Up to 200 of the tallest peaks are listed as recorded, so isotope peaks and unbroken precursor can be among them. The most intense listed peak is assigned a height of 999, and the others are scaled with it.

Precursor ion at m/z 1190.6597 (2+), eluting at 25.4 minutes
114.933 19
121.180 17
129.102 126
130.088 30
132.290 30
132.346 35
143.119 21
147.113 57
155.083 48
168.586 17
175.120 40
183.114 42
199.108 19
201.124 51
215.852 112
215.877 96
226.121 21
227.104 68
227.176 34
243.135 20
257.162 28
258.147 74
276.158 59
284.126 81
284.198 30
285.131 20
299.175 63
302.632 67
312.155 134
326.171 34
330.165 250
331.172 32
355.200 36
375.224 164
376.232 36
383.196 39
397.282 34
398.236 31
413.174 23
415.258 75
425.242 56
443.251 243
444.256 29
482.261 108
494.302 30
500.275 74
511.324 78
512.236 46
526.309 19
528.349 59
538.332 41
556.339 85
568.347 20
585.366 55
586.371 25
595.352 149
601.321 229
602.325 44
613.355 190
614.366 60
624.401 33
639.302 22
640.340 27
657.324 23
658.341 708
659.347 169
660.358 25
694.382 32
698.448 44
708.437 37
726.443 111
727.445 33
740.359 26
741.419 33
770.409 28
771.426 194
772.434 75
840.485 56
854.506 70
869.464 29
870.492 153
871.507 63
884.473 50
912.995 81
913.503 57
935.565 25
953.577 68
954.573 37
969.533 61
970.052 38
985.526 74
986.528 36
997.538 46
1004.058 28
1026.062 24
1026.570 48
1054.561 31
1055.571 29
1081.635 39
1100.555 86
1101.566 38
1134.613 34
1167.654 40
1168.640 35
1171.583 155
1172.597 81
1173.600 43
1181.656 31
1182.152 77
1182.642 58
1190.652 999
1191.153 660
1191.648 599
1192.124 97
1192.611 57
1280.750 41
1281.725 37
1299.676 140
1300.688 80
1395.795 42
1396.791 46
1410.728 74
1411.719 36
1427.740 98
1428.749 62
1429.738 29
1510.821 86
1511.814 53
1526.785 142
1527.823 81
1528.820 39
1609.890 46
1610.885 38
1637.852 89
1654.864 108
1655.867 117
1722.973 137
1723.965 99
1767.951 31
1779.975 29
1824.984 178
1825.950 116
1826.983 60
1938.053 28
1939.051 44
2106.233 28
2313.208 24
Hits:
- LSELLGIQVQKADDVIGPEVEK (very high)
Modified residues: none
Formula: C105H178N26O36
Theoretical neutral mass: 2379.2897 Da
Source protein: Phosphoglycerate kinase (LOC100831948, I1HI25)
Location: 157-178
Species: Brachypodium distachyon
Measured neutral mass: 2379.305 Da
Residues whose order the peaks leave open: L1-S2, P18-E19
Ion assignments:
129.102 → y1-18
130.088 → y1-17
147.113 → y1
155.083 → internal GP
183.114 → b2-18
199.108 → internal PE-28
201.124 → b2
227.104 → internal PE
227.176 → internal LL
243.135 → internal EL
257.162 → internal QK
258.147 → y2-18
276.158 → y2
284.126 → internal GPE
284.198 → internal LLG
285.131 → internal GPE isotope
312.155 → b3-18
326.171 → internal PEV
330.165 → b3
331.172 → b3 isotope
375.224 → y3
383.196 → internal GPEV
397.282 → internal LLGI
415.258 → a4
425.242 → b4-18
443.251 → b4
444.256 → b4 isotope
538.332 → b5-18
556.339 → b5
585.366 → a6
586.371 → a6 isotope
595.352 → b6-18
601.321 → y5
602.325 → y5 isotope
613.355 → b6
640.340 → y6-18
658.341 → y6
659.347 → y6 isotope
698.448 → a7
708.437 → b7-18
726.443 → b7
727.445 → b7 isotope
771.426 → y7
772.434 → y7 isotope
854.506 → b8
870.492 → y8
884.473 → y16^2
912.995 → y17^2
913.503 → y17^2 isotope
935.565 → b9-18
953.577 → b9
954.573 → b9 isotope
969.533 → y18^2
985.526 → y9
986.528 → y9 isotope
1026.062 → y19^2
1026.570 → y19^2 isotope
1081.635 → b10
1100.555 → y10
1101.566 → y10 isotope
1171.583 → y11
1181.656 → p-18^2
1182.152 → p-17^2
1190.652 → p^2
1191.153 → p^2 isotope
1191.648 → p^2 2nd isotope
1280.750 → b12
1299.676 → y12
1300.688 → y12 isotope
1395.795 → b13
1396.791 → b13 isotope
1410.728 → y13-17
1411.719 → y13-17 isotope
1427.740 → y13
1428.749 → y13 isotope
1510.821 → b14
1511.814 → b14 isotope
1526.785 → y14
1609.890 → b15
1610.885 → b15 isotope
1637.852 → y15-17
1654.864 → y15
1655.867 → y15 isotope
1722.973 → b16
1723.965 → b16 isotope
1767.951 → y16
1779.975 → b17
1824.984 → y17
1938.053 → y18
1939.051 → y18 isotope

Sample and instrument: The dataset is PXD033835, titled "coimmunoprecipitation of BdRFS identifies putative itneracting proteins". Sample: Brachypodium distachyon. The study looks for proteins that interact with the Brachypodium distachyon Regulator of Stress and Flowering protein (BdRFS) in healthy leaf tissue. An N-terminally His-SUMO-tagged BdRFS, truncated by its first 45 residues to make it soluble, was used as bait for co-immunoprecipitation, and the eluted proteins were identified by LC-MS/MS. Experimental condition: material: leaf; health: healthy; extract: co-immunoprecipitation eluate, in-gel trypsin digest. Protein digestion was performed with trypsin. These are HCD spectra acquired on Q Exactive HF.